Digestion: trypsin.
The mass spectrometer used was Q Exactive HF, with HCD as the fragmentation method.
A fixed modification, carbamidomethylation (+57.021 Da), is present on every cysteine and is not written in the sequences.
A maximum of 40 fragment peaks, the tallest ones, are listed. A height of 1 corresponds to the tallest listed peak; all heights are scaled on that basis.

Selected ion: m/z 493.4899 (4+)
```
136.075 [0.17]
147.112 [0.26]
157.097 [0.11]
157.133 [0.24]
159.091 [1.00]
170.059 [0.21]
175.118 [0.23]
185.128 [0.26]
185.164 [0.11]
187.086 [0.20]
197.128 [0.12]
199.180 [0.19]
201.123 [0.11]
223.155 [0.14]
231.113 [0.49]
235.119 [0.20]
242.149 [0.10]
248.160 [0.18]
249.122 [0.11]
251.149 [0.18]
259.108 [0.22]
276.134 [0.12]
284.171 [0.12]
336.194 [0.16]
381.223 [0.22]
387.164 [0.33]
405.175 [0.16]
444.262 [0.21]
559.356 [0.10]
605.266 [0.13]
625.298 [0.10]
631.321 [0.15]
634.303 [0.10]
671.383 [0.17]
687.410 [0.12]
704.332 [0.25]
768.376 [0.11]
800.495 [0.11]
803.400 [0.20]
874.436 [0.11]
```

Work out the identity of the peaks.
159.09 -> imm(W) | 387.16 -> b3-H2O | 147.11 -> y1 | 704.33 -> b5 | 259.11 -> b2-H2O | 381.22 -> y3 | 235.12 -> internal PH | 251.15 -> internal LH | 136.08 -> imm(Y) | 405.18 -> b3 | 631.32 -> y5 | 223.16 -> internal LH-CO | 284.17 -> y2 | 276.13 -> internal FQ | 249.12 -> a2 | 768.38 -> y6 | 625.30 -> y10-H2O 2+ | 634.30 -> y10 2+ | 242.15 -> internal QL

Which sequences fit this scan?
1) EFQLWEEQLHSYPHK: 99%

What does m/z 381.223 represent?
m/z 381.223 is due to y3, that is, the last 3 residues (PHK), charge 1+.

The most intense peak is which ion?
m/z 159.091 is imm(W): the immonium ion of tryptophan.

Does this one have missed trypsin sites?
None were missed.